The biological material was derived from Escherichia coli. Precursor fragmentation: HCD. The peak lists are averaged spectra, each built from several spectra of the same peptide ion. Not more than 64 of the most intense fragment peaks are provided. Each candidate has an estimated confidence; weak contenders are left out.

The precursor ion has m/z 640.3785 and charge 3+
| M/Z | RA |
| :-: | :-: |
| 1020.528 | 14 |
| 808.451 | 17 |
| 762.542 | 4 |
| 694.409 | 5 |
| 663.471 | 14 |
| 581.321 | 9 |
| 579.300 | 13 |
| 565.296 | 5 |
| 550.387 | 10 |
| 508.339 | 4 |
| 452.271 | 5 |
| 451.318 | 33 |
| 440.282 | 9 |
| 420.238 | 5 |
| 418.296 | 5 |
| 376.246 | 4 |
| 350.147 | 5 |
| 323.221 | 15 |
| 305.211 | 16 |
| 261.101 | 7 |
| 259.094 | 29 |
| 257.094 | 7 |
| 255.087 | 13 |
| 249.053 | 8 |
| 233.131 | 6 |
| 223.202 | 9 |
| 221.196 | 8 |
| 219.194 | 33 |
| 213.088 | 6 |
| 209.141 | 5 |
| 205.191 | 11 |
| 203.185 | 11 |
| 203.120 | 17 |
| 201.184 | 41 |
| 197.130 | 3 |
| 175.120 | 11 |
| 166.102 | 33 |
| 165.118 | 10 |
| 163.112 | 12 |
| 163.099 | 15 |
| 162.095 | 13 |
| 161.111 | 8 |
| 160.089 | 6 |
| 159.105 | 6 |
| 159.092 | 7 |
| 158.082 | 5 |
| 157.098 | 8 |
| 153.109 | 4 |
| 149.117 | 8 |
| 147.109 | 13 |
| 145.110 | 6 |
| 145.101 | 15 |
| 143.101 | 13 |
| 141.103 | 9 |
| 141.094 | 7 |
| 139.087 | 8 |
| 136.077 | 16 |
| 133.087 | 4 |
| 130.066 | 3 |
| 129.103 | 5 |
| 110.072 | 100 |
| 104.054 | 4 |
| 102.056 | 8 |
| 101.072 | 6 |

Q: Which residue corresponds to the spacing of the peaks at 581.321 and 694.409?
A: For a gap of 113.088, the match is leucine or isoleucine (L/I), with residue mass 113.084.

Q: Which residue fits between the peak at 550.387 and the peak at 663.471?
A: The peaks are 113.084 apart, matching leucine or isoleucine (L/I) with residue mass 113.084.

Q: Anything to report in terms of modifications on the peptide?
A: Yes, the peptide has an iTRAQ 8-plex tag on the N-terminus and an iTRAQ 8-plex tag on K11.

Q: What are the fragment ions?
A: 451.318 = y1, 550.387 = y2, 663.471 = y3, 762.542 = y4, 581.321 = b2, 694.409 = b3, 808.451 = b4, 1020.528 = b6, 579.300 = b7 2+, 350.147 = int. PDH, 102.056 = immonium E, 110.072 = immonium H, 305.211 = intact tag

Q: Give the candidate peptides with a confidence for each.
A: (itraq8)-FELNPDHVLVK(itraq8) (prob. 0.99)

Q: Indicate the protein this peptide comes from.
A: Chaperone protein HtpG (htpG, P0A6Z3), residues 568 to 578.

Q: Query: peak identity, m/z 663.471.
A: m/z 663.471 = y3; the last 3 residues (LVK), charge 1+.

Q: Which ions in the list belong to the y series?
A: y1, y2, y3 and y4.

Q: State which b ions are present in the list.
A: b2, b3, b4, b6 and b7.